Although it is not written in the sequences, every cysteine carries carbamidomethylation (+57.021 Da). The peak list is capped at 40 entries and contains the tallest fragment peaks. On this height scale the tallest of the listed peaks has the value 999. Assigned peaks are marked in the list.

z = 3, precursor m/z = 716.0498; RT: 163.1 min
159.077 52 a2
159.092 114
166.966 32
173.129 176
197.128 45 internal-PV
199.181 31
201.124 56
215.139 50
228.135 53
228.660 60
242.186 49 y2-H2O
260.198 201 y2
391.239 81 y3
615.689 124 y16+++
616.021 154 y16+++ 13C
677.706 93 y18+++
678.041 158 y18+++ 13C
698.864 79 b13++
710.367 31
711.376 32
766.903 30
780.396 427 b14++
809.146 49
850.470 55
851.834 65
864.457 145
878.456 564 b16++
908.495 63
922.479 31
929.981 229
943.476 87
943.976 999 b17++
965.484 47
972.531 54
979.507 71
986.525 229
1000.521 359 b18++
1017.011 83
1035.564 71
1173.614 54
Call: DADEAVRIAREIGYPVMIK [90%]
Modifications: none; Elemental formula: C94H156N26O29S; Backbone bonds with an ion: 7 of 18; Protein match: Propionyl-CoA carboxylase alpha chain, mitochondrial (Pcca, Q91ZA3); Location: 197-215; Organism: Mus musculus; Precursor neutral mass: 2145.128 Da; Residues whose order the peaks leave open: A2-D3, E4-G13, P15-V16

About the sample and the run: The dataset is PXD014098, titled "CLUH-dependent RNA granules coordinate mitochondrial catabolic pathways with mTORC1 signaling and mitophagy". Organism of origin: Mus musculus. The sample: material: primary hepatocytes; genotype: liver-specific Cluh knockout. Cleavage enzyme: trypsin. Peptides were fragmented with HCD and the spectra were recorded on Q Exactive.